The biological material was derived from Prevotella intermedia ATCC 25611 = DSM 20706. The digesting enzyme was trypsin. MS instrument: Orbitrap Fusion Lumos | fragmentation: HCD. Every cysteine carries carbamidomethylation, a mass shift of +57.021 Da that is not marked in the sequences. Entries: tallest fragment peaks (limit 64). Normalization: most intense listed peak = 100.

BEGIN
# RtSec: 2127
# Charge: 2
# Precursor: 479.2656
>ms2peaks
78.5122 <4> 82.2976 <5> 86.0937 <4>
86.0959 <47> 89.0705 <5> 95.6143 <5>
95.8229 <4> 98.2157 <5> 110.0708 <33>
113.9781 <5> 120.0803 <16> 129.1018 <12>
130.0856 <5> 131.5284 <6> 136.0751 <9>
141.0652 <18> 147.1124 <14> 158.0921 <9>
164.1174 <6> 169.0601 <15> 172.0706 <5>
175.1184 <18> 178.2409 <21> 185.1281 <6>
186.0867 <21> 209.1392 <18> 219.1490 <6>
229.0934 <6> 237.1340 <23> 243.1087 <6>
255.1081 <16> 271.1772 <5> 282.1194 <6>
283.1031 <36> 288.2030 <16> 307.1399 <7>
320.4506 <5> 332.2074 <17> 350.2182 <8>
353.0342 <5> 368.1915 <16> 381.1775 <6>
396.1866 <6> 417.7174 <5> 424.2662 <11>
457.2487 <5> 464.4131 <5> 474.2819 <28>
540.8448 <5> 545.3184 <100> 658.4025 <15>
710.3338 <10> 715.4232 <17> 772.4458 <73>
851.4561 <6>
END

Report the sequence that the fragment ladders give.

For precursor m/z 479.2656 and charge 2+: neutral mass 956.517 Da.

y fragments, read from the C-terminus, starting with one water and one proton (19.018):
y1 175.1184: +156.1006 = R
y2 288.2030: +113.0846 = L/I
y3 474.2819: +186.0789 = W
y4 545.3184: +71.0365 = A
y5 658.4025: +113.0841 = L/I
y6 715.4232: +57.0207 = G
y7 772.4458: +57.0226 = G
From: last y ion; to: whole peptide (MH+); difference: 185.08 = a gap (could be A + N, or G + Q, in either order)

b series, N-terminal end first, starting from the mass of a proton (1.007):
b2 186.0867: +185.0794 = a gap (could be A + N, or G + Q, in either order)
b3 243.1087: +57.0220 = G

The steps fix {185.0794}GGLAWLR, where a mass stands for residues that they leave open. I and L are not distinguished.

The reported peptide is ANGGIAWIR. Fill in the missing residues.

185.0794 Da is AN, whose residues add up to 185.080.
Its calculated mass is 956.519 Da, and the precursor gives 956.517.

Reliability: 99%
Matched peaks:
86.0959 immonium L/I
158.0921 a2
169.0601 b2-NH3
172.0706 int. NG
175.1184 y1
185.1281 int. IA
186.0867 b2
229.0934 int. NGG
243.1087 b3
271.1772 y2-NH3
282.1194 b4-H2O
283.1031 b4-NH3
288.2030 y2
396.1866 b5-NH3
474.2819 y3
545.3184 y4
658.4025 y5
715.4232 y6
772.4458 y7